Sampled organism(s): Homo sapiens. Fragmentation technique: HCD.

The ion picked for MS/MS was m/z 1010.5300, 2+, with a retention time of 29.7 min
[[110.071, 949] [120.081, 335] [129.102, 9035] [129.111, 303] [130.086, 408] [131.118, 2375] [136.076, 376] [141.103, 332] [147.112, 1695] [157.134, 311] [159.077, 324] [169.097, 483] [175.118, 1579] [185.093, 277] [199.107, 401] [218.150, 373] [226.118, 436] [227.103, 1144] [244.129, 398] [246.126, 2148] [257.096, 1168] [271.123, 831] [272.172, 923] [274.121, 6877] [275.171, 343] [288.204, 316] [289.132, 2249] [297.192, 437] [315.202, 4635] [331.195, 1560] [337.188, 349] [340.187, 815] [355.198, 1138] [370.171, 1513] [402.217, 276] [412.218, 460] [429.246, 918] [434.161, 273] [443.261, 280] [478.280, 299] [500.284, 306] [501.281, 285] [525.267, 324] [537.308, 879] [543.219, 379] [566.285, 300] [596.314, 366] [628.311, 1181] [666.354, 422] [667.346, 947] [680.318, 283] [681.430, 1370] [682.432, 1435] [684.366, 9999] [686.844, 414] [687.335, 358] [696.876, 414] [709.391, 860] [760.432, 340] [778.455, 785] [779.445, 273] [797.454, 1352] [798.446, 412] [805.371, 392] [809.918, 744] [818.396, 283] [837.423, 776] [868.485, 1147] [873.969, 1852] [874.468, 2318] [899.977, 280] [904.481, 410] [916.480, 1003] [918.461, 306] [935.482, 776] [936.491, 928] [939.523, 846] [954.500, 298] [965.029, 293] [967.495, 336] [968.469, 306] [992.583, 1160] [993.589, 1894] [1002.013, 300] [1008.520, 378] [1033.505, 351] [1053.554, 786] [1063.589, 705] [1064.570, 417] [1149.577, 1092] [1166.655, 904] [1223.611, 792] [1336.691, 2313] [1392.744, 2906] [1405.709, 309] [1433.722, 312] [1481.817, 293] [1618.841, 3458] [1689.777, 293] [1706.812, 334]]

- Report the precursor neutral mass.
  Using (m/z − 1.00728) × 2, the mass is 2019.045 Da.

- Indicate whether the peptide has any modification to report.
  Yes, this peptide carries carbamidomethylation on C2.

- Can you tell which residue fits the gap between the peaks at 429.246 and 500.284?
  Taking the difference yields 71.038, in agreement with alanine (A), residue mass 71.037.

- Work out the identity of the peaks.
  147.11 is y1 +K, 218.15 is y2 +A, 315.20 is y3 +P, 429.25 is y4 +N, 500.28 is y5 +A, 684.37 is y7 +PS, 797.45 is y8 +I, 868.49 is y9 +A, 939.52 is y10 +A, 1053.55 is y11 +N, 1166.66 is y12 +L, 1392.74 is y14 +PE, 696.88 is y14^2+, 1618.84 is y16 +PE, 809.92 is y16^2+, 873.97 is y17^2+ +K, 274.12 is b2 +LC(+57.02), 402.22 is b3 +K, 628.31 is b5 +PE, 967.50 is b8 +PEL, 1223.61 is b11 +NAA, 1336.69 is b12 +I, 1433.72 is b13 +P, 129.10 is y1-18, 130.09 is y1-17, 297.19 is y3-18, 412.22 is y4-17, 666.35 is y7-18, 667.35 is y7-17, 779.45 is y8-18, 246.13 is a2, 1002.01 is precursor-17^2+, 141.10 is internal-PA-28, 159.08 is internal-SA, 169.10 is internal-PA, 185.09 is internal-PS, 199.11 is internal-PE-28, 227.10 is internal-PE, 289.13 is internal-C(+57.02)K, 337.19 is internal-KPE-18, 340.19 is internal-PEL, 355.20 is internal-KPE, 370.17 is internal-PSAN, 525.27 is internal-PELNA, 566.29 is internal-PEPEL, 680.32 is internal-PEPELN, 874.47 is y17^2+ M+1

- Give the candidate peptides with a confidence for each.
  1) LC(+57.02)KPEPELNAAIPSANPAK (confidence 0.99)

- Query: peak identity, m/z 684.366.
  The peak at m/z 684.366 comes from y7, that is, the last 7 residues (PSANPAK), charge 1+.

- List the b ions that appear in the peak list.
  b2, b3, b5, b8, b11, b12 and b13.